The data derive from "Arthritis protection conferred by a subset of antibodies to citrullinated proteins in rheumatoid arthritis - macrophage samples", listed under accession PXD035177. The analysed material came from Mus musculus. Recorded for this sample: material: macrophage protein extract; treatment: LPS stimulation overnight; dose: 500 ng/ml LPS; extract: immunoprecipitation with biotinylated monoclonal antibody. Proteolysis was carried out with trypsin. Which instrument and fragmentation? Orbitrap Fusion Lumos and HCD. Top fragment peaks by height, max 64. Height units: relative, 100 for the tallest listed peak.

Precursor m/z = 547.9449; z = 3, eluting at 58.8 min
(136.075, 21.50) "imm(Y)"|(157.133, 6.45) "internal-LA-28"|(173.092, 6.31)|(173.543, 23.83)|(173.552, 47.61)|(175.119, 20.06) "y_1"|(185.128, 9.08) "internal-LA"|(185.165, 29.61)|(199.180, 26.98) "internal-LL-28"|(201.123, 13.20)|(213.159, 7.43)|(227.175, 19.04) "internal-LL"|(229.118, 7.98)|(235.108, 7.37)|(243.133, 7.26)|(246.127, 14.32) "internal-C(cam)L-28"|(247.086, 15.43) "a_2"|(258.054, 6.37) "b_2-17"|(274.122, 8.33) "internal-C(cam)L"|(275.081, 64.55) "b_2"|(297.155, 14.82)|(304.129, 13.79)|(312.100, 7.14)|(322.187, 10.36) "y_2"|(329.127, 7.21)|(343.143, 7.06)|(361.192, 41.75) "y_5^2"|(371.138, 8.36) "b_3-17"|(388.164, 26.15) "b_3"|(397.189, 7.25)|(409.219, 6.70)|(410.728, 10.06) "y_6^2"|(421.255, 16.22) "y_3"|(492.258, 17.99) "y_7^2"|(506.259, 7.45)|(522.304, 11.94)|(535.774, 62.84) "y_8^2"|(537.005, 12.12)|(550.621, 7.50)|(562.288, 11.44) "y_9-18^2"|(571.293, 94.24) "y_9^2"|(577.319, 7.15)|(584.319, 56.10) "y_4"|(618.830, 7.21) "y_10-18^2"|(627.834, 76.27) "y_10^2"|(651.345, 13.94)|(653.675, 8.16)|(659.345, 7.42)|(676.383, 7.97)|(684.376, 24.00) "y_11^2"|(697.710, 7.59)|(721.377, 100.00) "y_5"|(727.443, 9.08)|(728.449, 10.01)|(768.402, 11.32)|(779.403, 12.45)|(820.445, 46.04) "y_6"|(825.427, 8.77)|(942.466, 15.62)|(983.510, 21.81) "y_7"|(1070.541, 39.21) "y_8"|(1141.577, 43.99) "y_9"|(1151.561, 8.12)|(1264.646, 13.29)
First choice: NC(cam)LLASYVHYVFR (99%)
Modifications: carbamidomethylation on C2
Molecular formula: C76H112N20O19S
Error: -0.3 ppm
Matched intensity: 70%
Organism: Mus musculus
Observed mass: 1640.813 Da
Residues the ladder does not order: N1-C2